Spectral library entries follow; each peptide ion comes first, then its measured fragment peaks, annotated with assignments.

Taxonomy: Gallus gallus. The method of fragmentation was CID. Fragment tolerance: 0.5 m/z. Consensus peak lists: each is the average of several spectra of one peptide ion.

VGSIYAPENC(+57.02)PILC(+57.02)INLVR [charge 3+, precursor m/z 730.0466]
[274.20] 5 (y_2)
[387.50] 4
[444.40] 4
[488.40] 5
[501.40] 13 (y_4)
[502.30] 5
[520.20] 6 (b_5)
[546.30] 4 (b_10^2+)
[549.50] 12 (y_9^2+)
[573.20] 16 (b_6-H2O)
[574.30] 3 (b_6-H2O iso1)
[591.30] 29 (b_6)
[592.30] 5 (b_6 iso1)
[601.40] 3
[614.50] 9 (y_5)
[629.50] 5 (y_10^2+)
[637.30] 3
[651.40] 17 (b_12^2+)
[672.70] 6
[673.60] 4
[683.30] 5
[686.40] 4 (y_11^2+)
[694.20] 3
[699.10] 3
[707.90] 24 (b_13^2+)
[709.00] 5
[711.30] 7
[712.30] 3
[715.20] 3
[718.30] 5
[719.30] 3
[720.70] 3
[748.40] 3
[774.50] 29 (y_6)
[775.50] 6 (y_6 iso1)
[787.90] 7 (b_14^2+)
[790.40] 4
[791.10] 3
[799.60] 100 (y_13^2+)
[800.70] 5
[802.40] 4
[819.50] 5
[824.40] 4
[835.20] 27 (y_14^2+)
[844.40] 7 (b_15^2+)
[887.50] 22 (y_7)
[888.60] 6 (y_7 iso1)
[901.50] 5 (b_16^2+)
[902.50] 3
[916.60] 19 (y_15^2+)
[917.00] 5
[918.50] 3
[958.20] 31 (b_17^2+)
[971.40] 4
[1007.60] 31 (b_18^2+)
[1008.40] 4
[1091.40] 9 (b_10)
[1092.40] 3 (b_10 iso1)
[1097.60] 8 (y_9)
[1098.70] 3 (y_9 iso1)
[1232.60] 3
[1301.50] 7 (b_12)
[1302.50] 3 (b_12 iso1)
[1414.50] 3
Est. probability: 0.99

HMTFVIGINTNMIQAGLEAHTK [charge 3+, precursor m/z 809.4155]
[269.10] 19 (b_2)
[456.30] 13 (y_4)
[585.40] 15 (y_5)
[616.30] 19 (b_5)
[671.60] 21
[672.50] 8
[680.50] 43 (b_12^2+)
[681.50] 10
[698.40] 11 (y_6)
[711.30] 8 (b_6-H2O)
[719.60] 10
[727.50] 9
[728.40] 12
[729.40] 31 (b_6)
[730.30] 15 (b_6 iso1)
[737.50] 11
[746.30] 10
[755.40] 54 (y_7)
[756.40] 19 (y_7 iso1)
[764.60] 14 (y_14^2+)
[786.50] 16 (b_7)
[787.30] 9
[788.40] 13
[791.50] 16
[792.30] 21
[797.80] 100
[798.60] 22
[826.50] 16 (y_8)
[827.50] 14
[840.60] 11 (y_16-H2O^2+)
[849.60] 29 (y_16^2+)
[850.50] 9
[856.20] 8
[865.70] 15
[897.30] 10
[899.50] 27 (b_8)
[900.50] 13 (b_8 iso1)
[906.20] 28 (y_17^2+)
[907.10] 11
[936.50] 11 (y_9-H2O)
[937.50] 25 (y_9-NH3)
[938.50] 11 (y_9-NH3 iso1)
[954.50] 35 (y_9)
[955.50] 29
[956.60] 10
[1013.40] 9
[1020.30] 8
[1029.20] 39 (y_19^2+)
[1030.10] 17
[1067.50] 26 (y_10)
[1068.60] 13 (y_10 iso1)
[1070.80] 39 (y_20-H2O^2+)
[1071.60] 19
[1079.80] 99 (y_20^2+)
[1080.70] 41
[1081.60] 11
[1090.20] 16 (b_20^2+)
[1091.10] 9
[1136.30] 8
[1140.60] 9 (b_21^2+)
[1145.20] 23 (y_21^2+)
[1146.20] 10
[1359.60] 12 (b_12)
[1472.70] 9 (b_13)
Est. probability: 0.99

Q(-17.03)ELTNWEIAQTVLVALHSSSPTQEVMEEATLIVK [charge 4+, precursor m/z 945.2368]
[359.30] 13 (y_3)
[432.30] 17
[472.40] 16 (y_4)
[531.30] 23
[573.30] 13 (y_5)
[630.30] 14
[644.40] 12 (y_6)
[755.40] 69
[756.40] 21
[773.40] 14 (y_7)
[794.60] 20
[832.40] 13
[844.30] 17
[884.20] 25 (b_7)
[885.30] 18 (b_7 iso1)
[902.50] 23 (y_8)
[904.40] 14 (y_25^3+)
[910.10] 18
[916.00] 24
[922.10] 12
[928.00] 28 (y_26^3+)
[929.30] 11
[931.30] 12
[996.30] 15
[997.20] 32 (b_8)
[1002.80] 19
[1008.80] 55 (b_18^2+ or y_28^3+)
[1010.30] 15
[1033.50] 43 (y_9)
[1034.60] 21 (y_9 iso1)
[1047.40] 28
[1064.90] 16
[1069.30] 20
[1070.80] 100 (y_29^3+)
[1087.50] 13
[1091.20] 12
[1097.00] 15
[1097.30] 18
[1102.90] 30
[1108.80] 34 (y_30^3+)
[1109.60] 17
[1128.90] 33
[1129.50] 17
[1134.70] 54 (y_21^2+)
[1142.60] 26
[1143.30] 12
[1146.60] 13
[1172.60] 24
[1178.50] 44 (b_10-H2O)
[1179.20] 19
[1205.60] 21
[1206.10] 15
[1211.40] 58
[1212.40] 23
[1261.40] 20 (y_11)
[1324.20] 15
[1325.00] 12
[1342.40] 16
[1360.30] 14
[1374.50] 12
[1389.70] 12 (y_12)
[1459.30] 19
[1608.50] 22
[1609.50] 15
Est. probability: 0.99

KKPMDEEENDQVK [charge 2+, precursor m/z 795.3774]
[257.30] 4 (b_2)
[356.30] 3
[357.30] 4 (y_3-NH3)
[374.30] 5 (y_3)
[472.30] 2 (y_4-NH3)
[489.40] 2 (y_4)
[565.40] 2
[600.40] 16 (b_5)
[601.40] 4 (b_5 iso1)
[602.30] 1
[603.40] 6 (y_5)
[658.60] 3
[667.50] 42 (y_11^2+)
[668.40] 7
[673.10] 4
[708.60] 2
[713.70] 6
[714.50] 3
[722.60] 47 (b_12^2+ or y_12-H2O^2+)
[723.50] 6
[729.40] 4 (b_6)
[730.40] 2 (b_6 iso1)
[731.60] 95 (y_12^2+)
[732.50] 12
[733.40] 2
[769.30] 1
[777.80] 11
[778.60] 6
[786.60] 12 (p-H2O^2+)
[858.40] 4 (b_7)
[859.50] 2 (b_7 iso1)
[861.40] 6 (y_7)
[862.40] 2 (y_7 iso1)
[960.30] 3
[972.40] 6 (y_8-H2O)
[973.50] 3
[987.40] 4 (b_8)
[988.50] 2 (b_8 iso1)
[990.40] 23 (y_8)
[991.40] 9 (y_8 iso1)
[992.50] 1
[1088.40] 4 (y_9-NH3)
[1089.40] 2 (y_9-NH3 iso1)
[1101.50] 2 (b_9)
[1105.40] 9 (y_9)
[1106.50] 4 (y_9 iso1)
[1187.30] 2
[1198.50] 2 (b_10-H2O)
[1199.50] 2 (b_10-NH3)
[1216.50] 16 (b_10)
[1217.50] 8 (b_10 iso1)
[1218.50] 2
[1236.50] 4 (y_10)
[1237.50] 2 (y_10 iso1)
[1315.50] 6 (y_11-H2O)
[1316.50] 6
[1317.50] 2
[1333.50] 100 (y_11)
[1334.50] 57 (y_11 iso1)
[1335.50] 12
[1344.50] 3 (b_11)
[1345.60] 2 (b_11 iso1)
[1443.60] 4
[1444.60] 3
Est. probability: 0.99

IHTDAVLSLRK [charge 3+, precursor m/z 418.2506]
[166.10] 3
[205.10] 2
[223.20] 2 (a_2)
[234.10] 9
[251.20] 25 (b_2)
[252.20] 10
[285.20] 2
[288.30] 4
[296.30] 2
[299.90] 2
[303.30] 2
[305.20] 2
[308.90] 16 (y_5^2+)
[309.40] 2
[344.70] 2
[358.40] 1
[361.90] 2
[374.80] 35
[375.60] 3
[380.80] 60 (y_10^3+)
[381.40] 3
[393.90] 13 (y_7^2+)
[394.90] 2
[400.60] 4
[401.10] 4
[403.40] 2
[406.50] 28
[407.10] 3
[409.00] 3
[410.40] 2
[412.40] 65 (p-H2O^3+)
[413.30] 2
[449.30] 2
[451.40] 3 (y_8^2+)
[467.30] 2 (b_4)
[488.40] 2
[493.00] 6
[497.60] 2
[502.00] 100 (y_9^2+)
[503.40] 39 (y_4)
[504.40] 7 (y_4 iso1)
[506.60] 2
[516.00] 2
[520.30] 5 (b_5-H2O)
[538.30] 8 (b_5)
[539.40] 2 (b_5 iso1)
[545.10] 7
[545.60] 2
[551.30] 2
[553.90] 8 (b_10^2+)
[555.00] 2
[561.60] 21 (y_10-H2O^2+)
[562.70] 3
[563.60] 2
[570.60] 28 (y_10^2+)
[571.50] 3
[616.50] 17 (y_5)
[617.50] 4 (y_5 iso1)
[619.40] 16 (b_6-H2O)
[620.40] 4 (b_6-H2O iso1)
[637.40] 18 (b_6)
[638.50] 4 (b_6 iso1)
[732.50] 2
[750.30] 2
Est. probability: 0.99